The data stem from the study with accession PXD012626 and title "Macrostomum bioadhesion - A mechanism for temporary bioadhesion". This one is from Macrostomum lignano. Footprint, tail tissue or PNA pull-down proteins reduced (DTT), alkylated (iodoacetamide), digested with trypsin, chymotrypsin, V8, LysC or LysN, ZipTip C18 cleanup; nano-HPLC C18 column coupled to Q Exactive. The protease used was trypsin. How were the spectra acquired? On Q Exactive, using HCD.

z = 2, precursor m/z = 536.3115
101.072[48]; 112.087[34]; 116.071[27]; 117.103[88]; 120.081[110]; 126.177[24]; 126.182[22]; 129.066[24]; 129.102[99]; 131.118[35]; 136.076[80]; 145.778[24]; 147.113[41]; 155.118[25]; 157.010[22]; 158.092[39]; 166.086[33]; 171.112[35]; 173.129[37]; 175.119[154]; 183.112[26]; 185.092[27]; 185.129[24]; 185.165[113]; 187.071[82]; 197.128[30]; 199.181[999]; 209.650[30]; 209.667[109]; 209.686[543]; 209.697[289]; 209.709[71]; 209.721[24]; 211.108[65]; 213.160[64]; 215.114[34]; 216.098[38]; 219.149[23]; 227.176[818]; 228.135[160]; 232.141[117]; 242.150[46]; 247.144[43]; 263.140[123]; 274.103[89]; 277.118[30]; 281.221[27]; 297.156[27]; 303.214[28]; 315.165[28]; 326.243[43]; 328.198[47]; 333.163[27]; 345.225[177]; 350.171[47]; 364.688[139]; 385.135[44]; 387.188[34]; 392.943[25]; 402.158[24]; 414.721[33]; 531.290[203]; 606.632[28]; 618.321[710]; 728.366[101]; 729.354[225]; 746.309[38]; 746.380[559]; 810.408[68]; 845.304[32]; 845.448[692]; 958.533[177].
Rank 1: ILVQSGELGR (99%)
Modified residues: none
Chemical formula: C46H82N14O15
Share of listed intensity explained: 70%
Bond coverage: 8 of 9
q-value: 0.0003
Order not fixed by the main ion series: G6-E7
Identified fragments:
y1 +R: 175.119
y2 +G: 232.141
y3 +L: 345.225
y5 +GE: 531.290
y6 +S: 618.321
y7 +Q: 746.380
y8 +V: 845.448
y9 +L: 958.533
b2 +IL: 227.176
b3 +V: 326.243
y1-NH3: 158.092
y2-NH3: 215.114
y3-NH3: 328.198
y7-H2O: 728.366
y7-NH3: 729.354
y7-H2O(2+): 364.688
a2: 199.181
LG internal: 171.112
LV-CO internal: 185.165
GE internal: 187.071
LV internal: 213.160
QS internal: 216.098
VQ internal: 228.135
SGE internal: 274.103
VQS-H2O internal: 297.156
VQS internal: 315.165
SGEL internal: 387.188
imm. Q: 101.072
imm. R-NH3: 112.087